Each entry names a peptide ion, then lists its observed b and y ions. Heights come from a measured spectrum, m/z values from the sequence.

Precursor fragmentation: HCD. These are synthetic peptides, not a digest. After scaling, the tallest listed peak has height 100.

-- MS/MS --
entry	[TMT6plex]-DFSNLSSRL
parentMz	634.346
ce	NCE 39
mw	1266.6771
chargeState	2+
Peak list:
132.102   6 = y1
288.203   8 = y2
345.197   77 = b1
375.235   7 = y3
462.267   15 = y4
492.266   24 = b2
568.799   35 = b8^2
575.351   6 = y5
579.298   31 = b3
689.394   4 = y6
693.341   100 = b4
776.426   12 = y7
806.425   31 = b5
893.457   18 = b6
923.495   46 = y8
980.489   12 = b7

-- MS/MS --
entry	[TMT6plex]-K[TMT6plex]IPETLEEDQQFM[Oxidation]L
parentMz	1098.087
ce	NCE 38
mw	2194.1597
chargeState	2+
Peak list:
279.137   21 = y2
426.206   8 = y3
587.428   100 = b1
635.395   35 = b7^2
699.916   23 = b8^2
700.512   55 = b2
757.429   65 = b9^2
821.459   27 = b10^2
885.488   11 = b11^2
926.608   12 = b4
1027.655   9 = b5
1140.739   5 = b6
1269.782   6 = b7
1398.824   3 = b8
1513.851   6 = b9
1641.910   1 = b10

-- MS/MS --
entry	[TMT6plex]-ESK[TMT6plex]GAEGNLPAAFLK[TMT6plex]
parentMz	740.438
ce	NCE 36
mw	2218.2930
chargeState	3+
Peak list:
359.213   7 = b1
376.276   23 = y1
402.255   2 = b3^2
430.766   2 = b4^2
438.281   6 = y6^2
446.245   1 = b2
466.284   4 = b5^2
489.360   18 = y2
530.806   13 = b6^2
559.316   9 = b7^2
616.338   100 = b8^2
636.428   20 = y3
672.880   50 = b9^2
707.465   19 = y4
721.406   5 = b10^2
756.925   13 = b11^2
778.502   15 = y5
792.443   11 = b12^2
803.503   2 = b3
865.978   5 = b13^2
875.555   60 = y6
922.520   2 = b14^2
931.051   3 = y14^2
931.561   4 = b5
988.639   3 = y7
1060.604   3 = b6
1117.625   2 = b7
1159.704   4 = y9
1231.668   16 = b8
1344.752   9 = b9
1416.805   1 = y12

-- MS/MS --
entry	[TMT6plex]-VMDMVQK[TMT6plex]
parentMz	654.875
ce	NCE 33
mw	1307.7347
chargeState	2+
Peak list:
329.239   68 = b1
376.276   47 = y1
460.279   23 = b2
504.334   40 = y2
575.306   100 = b3
603.403   20 = y3
706.347   26 = b4
734.443   66 = y4
805.415   23 = b5
849.470   18 = y5
933.474   13 = b6
980.511   36 = y6

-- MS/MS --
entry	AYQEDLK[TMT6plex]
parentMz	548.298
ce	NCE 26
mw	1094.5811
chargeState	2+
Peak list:
235.108   29 = b2
363.166   27 = b3
376.276   100 = y1
431.248   42 = y5^2
489.360   47 = y2
492.209   10 = b4
512.779   8 = y6^2
604.387   67 = y3
607.236   8 = b5
720.320   4 = b6
733.429   83 = y4
861.488   27 = y5

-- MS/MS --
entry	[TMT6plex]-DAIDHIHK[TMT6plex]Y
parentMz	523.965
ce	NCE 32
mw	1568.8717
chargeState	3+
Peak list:
338.703   33 = y3^2
345.197   4 = b1
391.206   45 = b5^2
395.245   8 = y4^2
416.234   5 = b2
447.748   5 = b6^2
463.774   12 = y5^2
516.277   5 = b7^2
521.288   2 = y6^2
529.318   8 = b3
539.339   44 = y2
613.348   2 = y8^2
644.345   100 = b4
676.398   71 = y3
781.404   39 = b5
789.482   9 = y4
894.488   13 = b6

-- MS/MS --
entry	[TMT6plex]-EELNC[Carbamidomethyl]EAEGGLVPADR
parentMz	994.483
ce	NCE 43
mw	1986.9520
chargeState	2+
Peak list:
175.119   100 = y1
290.146   6 = y2
359.213   61 = b1
361.183   4 = y3
457.241   2 = y9^2
458.236   51 = y4
488.255   70 = b2
557.304   6 = y5
601.339   19 = b3
670.388   4 = y6
715.382   19 = b4
727.410   3 = y7
784.431   17 = y8
875.413   6 = b5
913.474   4 = y9
984.511   6 = y10
1004.456   11 = b6
1075.493   5 = b7
1113.553   2 = y11
1204.535   2 = b8
1261.557   3 = b9
1273.584   2 = y12
1318.578   4 = b10

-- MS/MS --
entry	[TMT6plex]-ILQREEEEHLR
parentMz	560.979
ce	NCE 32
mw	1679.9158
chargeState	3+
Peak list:
175.119   100 = y1
288.203   14 = y2
343.254   10 = b1
370.753   21 = b4^2
425.262   16 = y3
435.274   7 = b5^2
456.338   12 = b2
499.795   22 = b6^2
554.305   23 = y4
564.317   18 = b7^2
613.300   9 = y9^2
628.838   50 = b8^2
669.842   10 = y10^2
683.347   28 = y5
697.367   74 = b9^2
753.909   33 = b10^2
812.390   10 = y6
941.432   11 = y7

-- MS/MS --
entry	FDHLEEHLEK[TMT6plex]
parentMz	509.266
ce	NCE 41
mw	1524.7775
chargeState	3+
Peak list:
376.276   62 = y1
378.234   18 = y4^2
400.162   27 = b3
442.756   2 = y5^2
505.318   100 = y2
513.246   6 = b4
563.819   4 = y7^2
618.402   58 = y3
642.288   7 = b5
755.461   7 = y4
771.331   5 = b6
884.504   4 = y5
1013.547   4 = y6
1126.631   3 = y7

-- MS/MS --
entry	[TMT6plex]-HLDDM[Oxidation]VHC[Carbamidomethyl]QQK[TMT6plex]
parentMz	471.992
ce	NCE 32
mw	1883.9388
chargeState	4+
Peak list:
184.118   18 = b1^2
240.660   7 = b2^2
298.174   63 = b3^2
355.687   33 = b4^2
367.229   100 = b1
376.276   58 = y1
396.715   10 = y4^2
418.525   7 = b8^3
429.205   22 = b5^2
465.245   35 = y5^2
480.313   12 = b2
504.334   50 = y2
514.779   12 = y6^2
547.269   9 = b7^2
588.297   7 = y7^2
595.340   7 = b3
632.393   15 = y3
645.810   25 = y8^2
703.324   27 = y9^2
710.367   9 = b4
792.424   20 = y4
857.402   9 = b5
929.482   8 = y5
956.471   9 = b6

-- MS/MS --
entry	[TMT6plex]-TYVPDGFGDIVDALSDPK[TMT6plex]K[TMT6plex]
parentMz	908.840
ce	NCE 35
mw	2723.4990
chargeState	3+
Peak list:
331.218   13 = b1
376.276   15 = y1
415.797   100 = y3^2
494.281   41 = b2
516.826   4 = y5^2
573.368   3 = y6^2
593.350   60 = b3
608.887   17 = y7^2
666.400   4 = y8^2
715.935   3 = y9^2
733.534   2 = y2
772.477   5 = y10^2
805.429   20 = b5
830.586   60 = y3
858.501   2 = y12^2
862.451   10 = b6
945.613   6 = y4
960.546   7 = y14^2
1009.519   5 = b7
1018.059   1 = y15^2
1032.645   13 = y5
1066.586   13 = y16^2
1116.120   1 = y17^2
1145.729   6 = y6
1181.568   26 = b9
1197.651   1 = y18^2
1216.767   6 = y7
1294.652   4 = b10
1331.793   8 = y8
1393.720   2 = b11
1430.862   5 = y9
1508.747   6 = b12
1543.946   1 = y10
1579.784   2 = b13
1658.973   1 = y11
1894.927   7 = b16

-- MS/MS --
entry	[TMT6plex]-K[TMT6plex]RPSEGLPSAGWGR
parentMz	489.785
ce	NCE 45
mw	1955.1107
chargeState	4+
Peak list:
175.119   42 = y1
232.140   27 = y2
238.124   6 = y4^2
280.866   2 = b3^3
294.218   5 = b1^2
309.876   3 = b4^3
352.890   16 = b5^3
365.685   3 = y7^2
371.898   35 = b6^3
372.268   9 = b2^2
409.592   4 = b7^3
418.220   16 = y3
420.795   1 = b3^2
441.943   1 = b8^3
464.311   6 = b4^2
475.241   61 = y4
528.832   55 = b5^2
546.278   53 = y5
557.343   100 = b6^2
587.428   6 = b1
613.885   21 = b7^2
633.310   89 = y6
662.411   3 = b8^2
705.927   2 = b9^2
730.363   29 = y7
743.529   1 = b2
1056.657   2 = b5
1113.678   3 = b6
1226.762   2 = b7